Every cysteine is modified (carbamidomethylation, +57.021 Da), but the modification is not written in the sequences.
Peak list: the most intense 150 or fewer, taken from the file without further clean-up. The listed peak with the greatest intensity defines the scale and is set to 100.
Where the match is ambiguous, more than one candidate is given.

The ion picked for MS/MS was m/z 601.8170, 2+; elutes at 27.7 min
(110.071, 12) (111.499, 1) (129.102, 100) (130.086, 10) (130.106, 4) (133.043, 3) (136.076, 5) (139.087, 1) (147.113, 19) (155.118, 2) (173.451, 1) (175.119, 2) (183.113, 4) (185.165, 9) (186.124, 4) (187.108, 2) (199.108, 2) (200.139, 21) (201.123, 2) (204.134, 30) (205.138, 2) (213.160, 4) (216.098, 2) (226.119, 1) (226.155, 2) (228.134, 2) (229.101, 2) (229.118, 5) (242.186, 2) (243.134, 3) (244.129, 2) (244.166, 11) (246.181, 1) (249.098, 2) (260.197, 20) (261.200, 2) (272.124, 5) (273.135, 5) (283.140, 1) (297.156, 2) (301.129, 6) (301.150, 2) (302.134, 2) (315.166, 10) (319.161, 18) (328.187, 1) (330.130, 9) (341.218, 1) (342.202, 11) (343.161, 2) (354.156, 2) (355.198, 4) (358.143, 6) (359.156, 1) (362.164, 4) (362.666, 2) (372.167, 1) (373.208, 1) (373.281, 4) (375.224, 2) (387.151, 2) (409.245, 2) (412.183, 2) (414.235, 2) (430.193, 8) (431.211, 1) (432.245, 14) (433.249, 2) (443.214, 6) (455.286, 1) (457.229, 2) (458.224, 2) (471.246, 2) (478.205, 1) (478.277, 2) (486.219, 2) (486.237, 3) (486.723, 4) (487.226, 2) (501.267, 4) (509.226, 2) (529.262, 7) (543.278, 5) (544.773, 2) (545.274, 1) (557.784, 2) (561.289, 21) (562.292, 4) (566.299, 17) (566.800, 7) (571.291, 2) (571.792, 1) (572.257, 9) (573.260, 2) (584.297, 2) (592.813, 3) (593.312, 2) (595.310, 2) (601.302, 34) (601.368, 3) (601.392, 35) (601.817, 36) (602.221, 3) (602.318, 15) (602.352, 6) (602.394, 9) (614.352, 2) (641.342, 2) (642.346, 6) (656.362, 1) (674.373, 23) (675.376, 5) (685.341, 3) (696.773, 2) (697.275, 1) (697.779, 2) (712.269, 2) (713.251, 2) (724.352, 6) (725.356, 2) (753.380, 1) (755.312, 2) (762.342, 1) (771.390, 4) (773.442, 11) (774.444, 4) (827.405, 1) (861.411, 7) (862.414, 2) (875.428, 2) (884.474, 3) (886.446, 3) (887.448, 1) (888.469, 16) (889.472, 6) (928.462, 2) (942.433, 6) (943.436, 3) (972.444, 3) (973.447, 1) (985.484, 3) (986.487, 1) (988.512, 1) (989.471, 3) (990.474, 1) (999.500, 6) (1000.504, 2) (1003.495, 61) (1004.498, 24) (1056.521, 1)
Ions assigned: 147.113 is y1 +K, 204.134 is y2 +G, 319.161 is y3 +D, 432.245 is y4 +I, 561.289 is y5 +E, 674.373 is y6 +I, 773.442 is y7 +V, 888.469 is y8 +D, 1003.495 is y9 +D, 566.299 is y10(2+) +K, 200.139 is b2 +AK, 315.166 is b3 +D, 430.193 is b4 +D, 529.262 is b5 +V, 642.346 is b6 +I, 771.390 is b7 +E, 884.474 is b8 +I, 999.500 is b9 +D, 1056.521 is b10 +G, 129.102 is y1-H2O, 130.086 is y1-NH3, 186.124 is y2-H2O, 187.108 is y2-NH3, 301.150 is y3-H2O, 414.235 is y4-H2O, 543.278 is y5-H2O, 656.362 is y6-H2O, 985.484 is y9-H2O, 557.784 is y10-NH3(2+), 183.113 is b2-NH3, 297.156 is b3-H2O, 412.183 is b4-H2O, 753.380 is b7-H2O, 501.267 is a5, 614.352 is a6, 592.813 is p-H2O(2+), 601.817 is p(2+), 185.165 is int VI-CO, 201.123 is int ID-CO, 213.160 is int VI, 229.118 is int ID, 243.134 is int IE, 244.129 is int KD, 328.187 is int DVI, 330.130 is int DDV, 342.202 is int VIE, 359.156 is int KDD, 443.214 is int DDVI, 455.286 is int VIEI, 457.229 is int DVIE, 458.224 is int KDDV, 471.246 is int IEID, 130.106 is y1-H2O+i, 205.138 is y2+i, 433.249 is y4+i, 562.292 is y5+i, 566.800 is y10(2+)+i, 593.312 is p-H2O(2+)+i, 602.318 is p(2+)+i, 675.376 is y6+i, 774.444 is y7+i, 889.472 is y8+i, 986.487 is y9-H2O+i, 1000.504 is b9+i, 1004.498 is y9+i
Sequence: AKDDVIEIDGK
Confidence: 99%
Modified residues: none; Calculated mass: 1201.6190 Da; Share of listed intensity explained: 66%; Cleavages seen: 10 of 10; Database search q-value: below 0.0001; Order not fixed by the main ion series: none

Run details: Species in the dataset: Sulfurospirillum multivorans and Sulfurospirillum cavolei NBRC 109482. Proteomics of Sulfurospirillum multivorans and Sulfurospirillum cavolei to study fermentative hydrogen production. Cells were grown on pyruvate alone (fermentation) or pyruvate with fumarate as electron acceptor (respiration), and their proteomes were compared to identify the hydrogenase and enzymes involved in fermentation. The sample: material: cells; extract: crude extract, short SDS gel cleanup. Peptides were generated by digestion with trypsin. Precursors were fragmented using HCD; instrument: Orbitrap Fusion.